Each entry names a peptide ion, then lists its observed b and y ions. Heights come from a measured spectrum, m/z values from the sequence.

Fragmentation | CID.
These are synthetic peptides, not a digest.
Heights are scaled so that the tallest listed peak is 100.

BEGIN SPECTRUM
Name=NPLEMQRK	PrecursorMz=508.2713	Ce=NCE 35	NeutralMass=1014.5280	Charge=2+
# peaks
	(212.103;14) b2
	(303.214;7) y2
	(325.187;17) b3
	(402.723;34) y6++
	(431.272;14) y3
	(435.219;28) b7++
	(451.250;100) y7++
	(454.230;31) b4
	(562.313;52) y4
	(585.270;10) b5
	(691.356;62) y5
	(713.329;3) b6
	(804.440;21) y6
	(869.430;14) b7
END SPECTRUM

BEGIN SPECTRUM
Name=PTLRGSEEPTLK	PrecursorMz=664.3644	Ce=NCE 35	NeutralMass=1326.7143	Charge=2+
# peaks
	(260.197;5) y2
	(312.192;2) b3
	(361.245;3) y3
	(371.198;3) b7++
	(435.719;3) b8++
	(458.297;48) y4
	(468.293;6) b4
	(484.246;10) b9++
	(508.772;3) y9++
	(525.314;2) b5
	(534.770;24) b10++
	(565.314;3) y10++
	(587.340;16) y5
	(591.312;9) b11++
	(612.346;5) b6
	(615.838;4) y11++
	(741.389;34) b7
	(860.436;8) y8
	(870.432;100) b8
	(967.484;3) b9
	(1068.532;16) b10
	(1129.621;1) y10
	(1181.616;28) b11
END SPECTRUM

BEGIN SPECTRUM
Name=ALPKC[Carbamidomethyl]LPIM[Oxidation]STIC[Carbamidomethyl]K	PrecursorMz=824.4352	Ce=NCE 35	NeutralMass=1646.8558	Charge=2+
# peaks
	(307.143;2) y2
	(570.307;2) b5
	(608.307;2) y5
	(683.391;6) b6
	(732.375;100) y12++
	(755.343;2) y6
	(780.444;1) b7
	(788.917;1) y13++
	(965.479;18) y8
	(1078.563;6) y9
	(1238.594;12) y10
	(1341.727;2) b12
	(1463.742;2) y12
END SPECTRUM

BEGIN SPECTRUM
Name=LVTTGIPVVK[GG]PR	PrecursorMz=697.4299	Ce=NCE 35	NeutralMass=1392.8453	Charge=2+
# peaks
	(272.172;4) y2
	(405.253;2) y6++
	(415.255;1) b4
	(472.277;5) b5
	(514.310;8) y3
	(540.830;4) y9++
	(585.361;28) b6
	(591.354;9) y10++
	(613.378;3) y4
	(640.888;2) y11++
	(682.413;2) b7
	(781.482;1) b8
	(809.499;100) y6
	(880.550;4) b9
	(922.583;4) y7
	(979.605;5) y8
	(1080.652;2) y9
	(1122.688;3) b10
	(1181.700;1) y10
END SPECTRUM

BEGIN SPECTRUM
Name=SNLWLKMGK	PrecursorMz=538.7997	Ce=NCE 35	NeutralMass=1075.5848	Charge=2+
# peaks
	(202.082;39) b2
	(204.134;8) y2
	(288.681;5) y5++
	(315.166;26) b3
	(335.175;29) y3
	(381.720;3) y6++
	(437.236;2) b7++
	(438.262;36) y7++
	(463.270;27) y4
	(465.747;3) b8++
	(495.284;16) y8++
	(501.246;24) b4
	(576.354;53) y5
	(614.330;17) b5
	(742.425;3) b6
	(762.433;100) y6
	(873.465;14) b7
	(875.517;34) y7
	(930.487;8) b8
END SPECTRUM